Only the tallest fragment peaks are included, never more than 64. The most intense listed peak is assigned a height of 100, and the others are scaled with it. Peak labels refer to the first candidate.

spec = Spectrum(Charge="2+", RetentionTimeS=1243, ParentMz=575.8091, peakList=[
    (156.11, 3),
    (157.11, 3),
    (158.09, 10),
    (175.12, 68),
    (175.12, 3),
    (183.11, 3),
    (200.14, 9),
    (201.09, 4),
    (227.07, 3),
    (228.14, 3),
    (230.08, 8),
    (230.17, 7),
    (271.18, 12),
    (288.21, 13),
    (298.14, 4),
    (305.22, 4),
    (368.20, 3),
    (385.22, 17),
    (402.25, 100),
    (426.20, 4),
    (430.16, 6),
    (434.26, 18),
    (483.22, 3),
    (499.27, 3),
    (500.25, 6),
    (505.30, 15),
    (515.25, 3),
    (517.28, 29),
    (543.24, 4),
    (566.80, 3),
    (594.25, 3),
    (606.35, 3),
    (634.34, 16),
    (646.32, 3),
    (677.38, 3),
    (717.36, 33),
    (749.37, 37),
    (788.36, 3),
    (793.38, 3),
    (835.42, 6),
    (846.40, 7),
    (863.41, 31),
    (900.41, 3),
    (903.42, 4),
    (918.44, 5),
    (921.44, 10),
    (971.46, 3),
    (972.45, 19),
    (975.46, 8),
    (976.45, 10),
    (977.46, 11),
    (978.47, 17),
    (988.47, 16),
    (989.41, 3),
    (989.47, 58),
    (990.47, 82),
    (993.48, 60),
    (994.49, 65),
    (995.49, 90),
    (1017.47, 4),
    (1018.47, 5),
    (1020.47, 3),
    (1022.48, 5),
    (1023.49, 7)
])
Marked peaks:
175.12,y1 +R
288.21,y2 +L
402.25,y3 +N
517.28,y4 +D
646.32,y5 +E
717.36,y6 +A
434.26,b1 +(+304.21)-E
505.30,b2 +A
634.34,b3 +E
749.37,b4 +D
863.41,b5 +N
157.11,y1-18
158.09,y1-17
271.18,y2-17
385.22,y3-17
499.27,y4-18
500.25,y4-17
606.35,a3
835.42,a5
566.80,prec-18^2+
200.14,int(NL-28)
201.09,int(AE)
228.14,int(NL)
230.08,int(DN)
430.16,int(AEDN)
305.22,whole tag
Candidate peptides:
1. (+304.21)-EAEDNLR 0.80
2. (+304.21)-EAEDNIR 0.20

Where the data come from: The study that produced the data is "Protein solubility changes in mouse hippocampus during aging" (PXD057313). The biological source of the sample is Mus musculus. Sample details: run type: fraction series; material: hippocampus; fraction: 8. Proteins were subjected to digestion with trypsin. MS instrument: Orbitrap Exploris 480 | fragmentation: HCD.